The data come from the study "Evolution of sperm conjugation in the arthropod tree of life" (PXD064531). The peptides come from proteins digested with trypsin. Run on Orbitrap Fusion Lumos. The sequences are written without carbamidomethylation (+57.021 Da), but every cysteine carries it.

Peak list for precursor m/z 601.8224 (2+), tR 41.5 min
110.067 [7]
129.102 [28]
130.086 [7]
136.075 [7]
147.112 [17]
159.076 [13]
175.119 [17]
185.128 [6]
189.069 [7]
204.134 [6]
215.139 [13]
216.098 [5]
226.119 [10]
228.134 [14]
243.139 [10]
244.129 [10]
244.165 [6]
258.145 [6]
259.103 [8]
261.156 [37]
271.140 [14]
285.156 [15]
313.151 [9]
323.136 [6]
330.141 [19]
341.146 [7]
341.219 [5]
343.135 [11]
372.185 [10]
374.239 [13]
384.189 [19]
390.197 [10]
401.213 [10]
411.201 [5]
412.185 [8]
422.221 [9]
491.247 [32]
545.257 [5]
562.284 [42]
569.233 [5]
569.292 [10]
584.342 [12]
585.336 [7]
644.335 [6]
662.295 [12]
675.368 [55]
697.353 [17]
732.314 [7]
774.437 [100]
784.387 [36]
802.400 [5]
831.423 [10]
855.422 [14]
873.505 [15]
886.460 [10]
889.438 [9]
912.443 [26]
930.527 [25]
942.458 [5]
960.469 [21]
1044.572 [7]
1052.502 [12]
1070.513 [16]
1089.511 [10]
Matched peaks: 147.112 [y1+] | 261.156 [y2+] | 390.197 [y3+] | 491.247 [y4+] | 562.284 [y5+] | 675.368 [y6+] | 774.437 [y7+] | 873.505 [y8+] | 930.527 [y9+] | 1044.572 [y10+] | 159.076 [b2+] | 330.141 [b4+] | 129.102 [y1-H2O+] | 130.086 [y1-NH3+] | 244.129 [y2-NH3+] | 372.185 [y3-H2O+] | 545.257 [y5-NH3+] | 411.201 [b5-H2O+] | 412.185 [b5-NH3+] | 185.128 [int. LA] | 259.103 [int. SNG] | 271.140 [int. NGV]
Putative peptide: ASNGVVLATENK
Est. probability: 99%
Formula: C50H87N15O19 | Theoretical neutral mass: 1201.6303 Da | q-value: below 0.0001 | From protein: Proteasome subunit alpha type (g.9055, A0A1B6GZ99)